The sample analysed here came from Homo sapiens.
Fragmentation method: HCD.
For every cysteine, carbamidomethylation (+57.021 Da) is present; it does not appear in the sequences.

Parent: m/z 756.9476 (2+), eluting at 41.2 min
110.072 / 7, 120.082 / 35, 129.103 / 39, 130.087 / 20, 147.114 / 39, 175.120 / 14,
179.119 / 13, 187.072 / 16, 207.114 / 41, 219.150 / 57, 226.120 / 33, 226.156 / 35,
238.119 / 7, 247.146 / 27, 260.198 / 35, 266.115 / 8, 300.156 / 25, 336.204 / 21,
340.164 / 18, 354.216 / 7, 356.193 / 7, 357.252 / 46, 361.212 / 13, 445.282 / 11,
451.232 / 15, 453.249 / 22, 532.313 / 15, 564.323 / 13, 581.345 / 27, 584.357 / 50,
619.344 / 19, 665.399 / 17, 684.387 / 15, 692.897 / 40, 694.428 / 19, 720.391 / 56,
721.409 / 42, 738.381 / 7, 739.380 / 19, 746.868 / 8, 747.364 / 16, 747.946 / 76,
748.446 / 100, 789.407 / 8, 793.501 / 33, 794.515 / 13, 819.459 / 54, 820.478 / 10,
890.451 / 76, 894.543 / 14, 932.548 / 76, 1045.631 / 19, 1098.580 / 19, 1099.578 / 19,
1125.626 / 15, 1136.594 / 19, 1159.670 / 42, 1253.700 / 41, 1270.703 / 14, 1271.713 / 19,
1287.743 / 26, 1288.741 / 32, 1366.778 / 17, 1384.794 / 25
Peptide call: KPQNILVTSSGQIK, high
Mods: none
Theoretical neutral mass: 1511.8671 Da
Protein: Cyclin-dependent kinase 6 (CDK6, Q00534)
Protein positions: 147-160
Species: Homo sapiens
Order taken from the database: none
Assigned peaks:
110.072 / 7 [n/a], 120.082 / 35 [n/a], 129.103 / 39 [y1-H2O], 130.087 / 20 [y1-NH3], 147.114 / 39 [y1], 175.120 / 14 [n/a],
179.119 / 13 [n/a], 187.072 / 16 [n/a], 207.114 / 41 [n/a], 219.150 / 57 [n/a], 226.120 / 33 [int(PQ)], 226.156 / 35 [b2],
238.119 / 7 [n/a], 247.146 / 27 [n/a], 260.198 / 35 [y2], 266.115 / 8 [n/a], 300.156 / 25 [n/a], 336.204 / 21 [b3-H2O],
340.164 / 18 [int(PQN)], 354.216 / 7 [b3], 356.193 / 7 [int(QNI)], 357.252 / 46 [n/a], 361.212 / 13 [n/a], 445.282 / 11 [y4],
451.232 / 15 [b4-NH3], 453.249 / 22 [int(PQNI)], 532.313 / 15 [y5], 564.323 / 13 [b5-NH3], 581.345 / 27 [b5], 584.357 / 50 [n/a],
619.344 / 19 [y6], 665.399 / 17 [int(PQNILV)], 684.387 / 15 [y13-NH3++], 692.897 / 40 [y13++], 694.428 / 19 [b6], 720.391 / 56 [y7],
721.409 / 42 [n/a], 738.381 / 7 [n/a], 739.380 / 19 [n/a], 746.868 / 8 [n/a], 747.364 / 16 [n/a], 747.946 / 76 [prec-H2O++],
748.446 / 100 [prec-H2O++ 13C], 789.407 / 8 [n/a], 793.501 / 33 [b7], 794.515 / 13 [n/a], 819.459 / 54 [y8], 820.478 / 10 [n/a],
890.451 / 76 [n/a], 894.543 / 14 [b8], 932.548 / 76 [y9], 1045.631 / 19 [y10], 1098.580 / 19 [n/a], 1099.578 / 19 [n/a],
1125.626 / 15 [b11], 1136.594 / 19 [n/a], 1159.670 / 42 [y11], 1253.700 / 41 [b12], 1270.703 / 14 [y12-NH3], 1271.713 / 19 [y12-NH3 13C],
1287.743 / 26 [y12], 1288.741 / 32 [y12 13C], 1366.778 / 17 [b13], 1384.794 / 25 [y13]